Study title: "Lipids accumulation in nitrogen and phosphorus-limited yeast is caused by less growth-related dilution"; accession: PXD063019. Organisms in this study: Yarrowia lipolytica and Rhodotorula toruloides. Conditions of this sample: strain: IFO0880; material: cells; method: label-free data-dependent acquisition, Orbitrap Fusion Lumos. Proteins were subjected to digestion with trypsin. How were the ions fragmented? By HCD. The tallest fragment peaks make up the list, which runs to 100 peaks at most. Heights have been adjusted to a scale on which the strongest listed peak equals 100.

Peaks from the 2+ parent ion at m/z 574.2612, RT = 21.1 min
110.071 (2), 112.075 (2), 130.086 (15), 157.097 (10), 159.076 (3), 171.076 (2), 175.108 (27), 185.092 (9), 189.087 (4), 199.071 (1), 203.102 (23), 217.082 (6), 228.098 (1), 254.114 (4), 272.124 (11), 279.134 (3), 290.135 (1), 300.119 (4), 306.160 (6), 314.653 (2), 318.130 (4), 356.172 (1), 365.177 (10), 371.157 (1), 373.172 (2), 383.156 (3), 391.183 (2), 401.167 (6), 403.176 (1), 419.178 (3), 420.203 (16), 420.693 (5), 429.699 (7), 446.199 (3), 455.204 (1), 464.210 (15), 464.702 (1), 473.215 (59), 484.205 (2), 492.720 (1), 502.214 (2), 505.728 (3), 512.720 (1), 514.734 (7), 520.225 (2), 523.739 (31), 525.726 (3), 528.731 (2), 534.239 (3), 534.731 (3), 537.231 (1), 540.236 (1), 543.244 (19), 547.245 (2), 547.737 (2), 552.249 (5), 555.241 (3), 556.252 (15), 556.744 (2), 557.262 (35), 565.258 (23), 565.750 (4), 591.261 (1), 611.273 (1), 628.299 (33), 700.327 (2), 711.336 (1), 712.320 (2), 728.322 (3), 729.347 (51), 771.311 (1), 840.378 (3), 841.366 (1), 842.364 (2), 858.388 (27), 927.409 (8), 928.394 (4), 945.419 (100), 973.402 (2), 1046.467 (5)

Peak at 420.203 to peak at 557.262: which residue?
Gap 137.059: histidine (H), residue mass 137.059.

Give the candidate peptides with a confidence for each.
TTSETAHNMR
Conf.: 99%

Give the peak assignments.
{"y2": 306.160, "y3": 420.203, "y4": 557.262, "y5": 628.299, "y5++": 314.653, "y6": 729.347, "y6++": 365.177, "y7": 858.388, "y7++": 429.699, "y8": 945.419, "y8++": 473.215, "y9": 1046.467, "y9++": 523.739, "b2": 203.102, "b3": 290.135, "b4": 419.178, "b5": 520.225, "b6": 591.261, "b7": 728.322, "b8": 842.364, "b9": 973.402, "y3-NH3": 403.176, "y4-NH3": 540.236, "y5-NH3": 611.273, "y6-H2O": 711.336, "y6-NH3": 712.320, "y6-H2O++": 356.172, "y7-H2O": 840.378, "y7-NH3": 841.366, "y7-H2O++": 420.693, "y8-H2O": 927.409, "y8-NH3": 928.394, "y8-H2O++": 464.210, "y8-NH3++": 464.702, "y9-H2O++": 514.734, "b2-H2O": 185.092, "b3-H2O": 272.124, "b4-H2O": 401.167, "b5-H2O": 502.214, "a2": 175.108, "a4": 391.183, "a7": 700.327, "precursor-H2O++": 565.258, "precursor-NH3++": 565.750, "int. TS-H2O": 171.076, "int. TS": 189.087, "int. SE-H2O": 199.071, "int. SE": 217.082, "int. TSE-H2O": 300.119, "int. TSE": 318.130, "Imm-H": 110.071}

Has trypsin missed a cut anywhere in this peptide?
Missed cleavages: none.